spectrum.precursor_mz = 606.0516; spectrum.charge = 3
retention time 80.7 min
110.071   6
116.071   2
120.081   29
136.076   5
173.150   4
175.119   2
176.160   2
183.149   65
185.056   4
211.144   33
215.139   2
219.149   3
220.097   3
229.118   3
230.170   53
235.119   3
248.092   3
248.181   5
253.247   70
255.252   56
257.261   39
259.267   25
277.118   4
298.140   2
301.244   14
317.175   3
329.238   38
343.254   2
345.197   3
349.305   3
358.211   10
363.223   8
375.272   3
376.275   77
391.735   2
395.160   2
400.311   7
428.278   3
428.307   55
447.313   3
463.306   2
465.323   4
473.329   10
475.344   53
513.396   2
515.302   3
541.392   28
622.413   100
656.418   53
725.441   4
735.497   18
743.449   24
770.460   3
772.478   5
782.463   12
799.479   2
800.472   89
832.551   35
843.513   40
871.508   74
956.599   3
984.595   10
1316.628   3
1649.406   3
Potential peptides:
1) [+229.1629]-VVIDSGAIPIFVK[+229.1629] - near certain
Molecular formula: C81[13C]8H148N16[15N]2O21
Calculated monoisotopic mass: 1815.1276 Da
Explained intensity: 76%
Bonds covered: 12 of 12
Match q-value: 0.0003
Labelled peaks:
y1 +K[+229.1629]	376.275
y2 +V	475.344
y3 +F	622.413
y4 +I	735.497
y5 +P	832.551
b1 +[+229.1629]-V	329.238
b2 +V	428.307
b3 +I	541.392
b4 +D	656.418
b5 +S	743.449
b6 +G	800.472
b7 +A	871.508
b8 +I	984.595
b5-H2O	725.441
b6-H2O	782.463
a1	301.244
a2	400.311
a3	513.396
a6	772.478
a7	843.513
a8	956.599
int(IP-CO)	183.149
int(IP)	211.144
int(ID)	229.118
int(PIF)	358.211
F immonium	120.081
intact tag	230.170

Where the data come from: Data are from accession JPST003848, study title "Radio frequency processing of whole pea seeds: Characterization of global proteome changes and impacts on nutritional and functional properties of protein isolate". Organism of origin: Lathyrus oleraceus subsp. oleraceus. Conditions of this sample: material: seed protein isolate. Cleavage enzyme: trypsin. Run on Q Exactive.